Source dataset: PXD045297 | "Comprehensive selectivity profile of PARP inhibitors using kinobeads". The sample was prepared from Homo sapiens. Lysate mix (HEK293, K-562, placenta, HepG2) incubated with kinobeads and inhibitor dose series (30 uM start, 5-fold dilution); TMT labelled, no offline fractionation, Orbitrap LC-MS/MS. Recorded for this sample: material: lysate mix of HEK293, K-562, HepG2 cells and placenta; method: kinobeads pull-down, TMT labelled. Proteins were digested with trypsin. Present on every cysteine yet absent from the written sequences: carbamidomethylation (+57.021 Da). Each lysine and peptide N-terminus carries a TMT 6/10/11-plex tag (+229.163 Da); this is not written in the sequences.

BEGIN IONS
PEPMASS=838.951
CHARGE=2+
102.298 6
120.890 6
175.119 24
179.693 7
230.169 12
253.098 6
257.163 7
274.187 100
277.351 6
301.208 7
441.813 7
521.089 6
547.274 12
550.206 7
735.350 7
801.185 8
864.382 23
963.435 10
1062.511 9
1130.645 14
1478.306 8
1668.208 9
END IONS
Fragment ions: y1 +R 175.119, y2 +V 274.187, y10 1130.645, b1 +A 301.208, b3 +MD 547.274, b5 +GM 735.350, b6 +E 864.382, b7 +V 963.435, b8 +V 1062.511, y2-NH3 257.163, tag ion 230.169
Leading candidate: AMDGMEVVILDVR
How sure: 99%
Competing matches: none
Elemental formula: C69[13C]4H126N17[15N]O22S2; Calculated monoisotopic mass: 1675.8840 Da; Explained intensity: 75%; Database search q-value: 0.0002; Taxon: Homo sapiens